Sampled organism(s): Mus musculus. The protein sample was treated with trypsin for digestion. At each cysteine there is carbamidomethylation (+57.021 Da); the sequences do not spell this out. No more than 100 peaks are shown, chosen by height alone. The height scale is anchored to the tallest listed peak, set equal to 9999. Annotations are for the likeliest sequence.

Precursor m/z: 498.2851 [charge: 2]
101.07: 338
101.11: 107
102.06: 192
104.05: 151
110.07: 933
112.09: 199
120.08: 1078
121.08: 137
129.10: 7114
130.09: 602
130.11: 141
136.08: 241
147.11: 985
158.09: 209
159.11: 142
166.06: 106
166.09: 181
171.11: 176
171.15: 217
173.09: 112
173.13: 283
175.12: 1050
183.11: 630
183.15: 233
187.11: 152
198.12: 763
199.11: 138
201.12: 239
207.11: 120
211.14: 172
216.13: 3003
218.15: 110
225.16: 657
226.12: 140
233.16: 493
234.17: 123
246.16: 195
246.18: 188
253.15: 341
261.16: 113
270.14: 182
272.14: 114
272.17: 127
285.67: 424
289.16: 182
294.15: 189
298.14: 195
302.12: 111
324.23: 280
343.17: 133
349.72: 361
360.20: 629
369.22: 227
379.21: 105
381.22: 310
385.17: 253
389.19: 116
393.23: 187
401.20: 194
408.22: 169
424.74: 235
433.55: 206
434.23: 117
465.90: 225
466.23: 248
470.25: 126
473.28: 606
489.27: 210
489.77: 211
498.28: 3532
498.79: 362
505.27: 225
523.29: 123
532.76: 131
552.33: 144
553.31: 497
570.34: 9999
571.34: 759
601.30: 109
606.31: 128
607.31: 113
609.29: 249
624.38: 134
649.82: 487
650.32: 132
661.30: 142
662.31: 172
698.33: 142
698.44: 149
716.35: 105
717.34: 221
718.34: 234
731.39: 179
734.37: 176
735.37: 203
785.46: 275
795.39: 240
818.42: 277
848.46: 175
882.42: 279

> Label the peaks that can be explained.
y1+ +R (175.12) | y2+ +N (289.16) | y3+ +A (360.20) | y4+ +L (473.28) | y5+ +P (570.34) | y5++ (285.67) | y6++ +K (349.72) | y7+ +S (785.46) | b3+ +[-17.0265]-QVS (298.14) | b5+ +KP (523.29) | y1-NH3+ (158.09) | y2-NH3+ (272.14) | y3-NH3+ (343.17) | y5-NH3+ (553.31) | b4-H2O+ (408.22) | a2+ (183.11) | a3+ (270.14) | precursor-NH3++ (489.77) | imm. Q (101.07) | imm. K (101.11) | imm. R-NH3 (112.09) | y5+ iso1 (571.34)

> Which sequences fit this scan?
[-17.0265]-QVSKPLANR (confident, 99%)

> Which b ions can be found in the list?
b3 and b5.

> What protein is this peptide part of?
Optic atrophy 3 protein homolog (Opa3, Q505D7), residues 18 to 26.

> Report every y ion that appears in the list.
y1, y2, y3, y4, y5, y6 and y7.

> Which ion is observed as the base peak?
Peak m/z 570.34 -> y5+: the last 5 residues (PLANR), charge 1+.